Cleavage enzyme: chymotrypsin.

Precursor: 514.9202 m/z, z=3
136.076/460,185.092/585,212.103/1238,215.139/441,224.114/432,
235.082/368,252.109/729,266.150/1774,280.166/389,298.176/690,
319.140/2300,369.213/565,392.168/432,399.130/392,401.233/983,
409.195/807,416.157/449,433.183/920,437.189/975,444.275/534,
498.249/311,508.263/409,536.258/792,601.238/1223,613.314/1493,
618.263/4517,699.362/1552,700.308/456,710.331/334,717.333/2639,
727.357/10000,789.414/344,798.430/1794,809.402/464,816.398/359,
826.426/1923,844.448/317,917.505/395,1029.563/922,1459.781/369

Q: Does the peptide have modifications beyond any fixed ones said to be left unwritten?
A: No, nothing to report.

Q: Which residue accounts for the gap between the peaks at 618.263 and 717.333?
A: Observed 99.070, residue mass 99.068, matched to valine (V).

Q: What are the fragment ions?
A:
m/z 319.140: y2 +HY
m/z 433.183: y3 +N
m/z 618.263: y5 +GQ
m/z 717.333: y6 +V
m/z 816.398: y7 +V
m/z 401.233: b3 +RIM
m/z 613.314: b5 +DP
m/z 727.357: b6 +N
m/z 826.426: b7 +V
m/z 416.157: y3-NH3
m/z 601.238: y5-NH3
m/z 700.308: y6-NH3
m/z 498.249: b4-H2O
m/z 710.331: b6-NH3
m/z 809.402: b7-NH3
m/z 699.362: a6
m/z 798.430: a7
m/z 212.103: int. PN
m/z 224.114: int. NH-CO
m/z 252.109: int. NH
m/z 437.189: int. GQNH
m/z 136.076: imm Y

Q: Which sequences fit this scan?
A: RIMDPNVVGQNHY
Est. probability: 0.99

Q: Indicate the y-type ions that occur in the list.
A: y2, y3, y5, y6 and y7.

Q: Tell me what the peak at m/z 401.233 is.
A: The peak at m/z 401.233 is the ion b3, which here means the first 3 residues (RIM), charge 1+.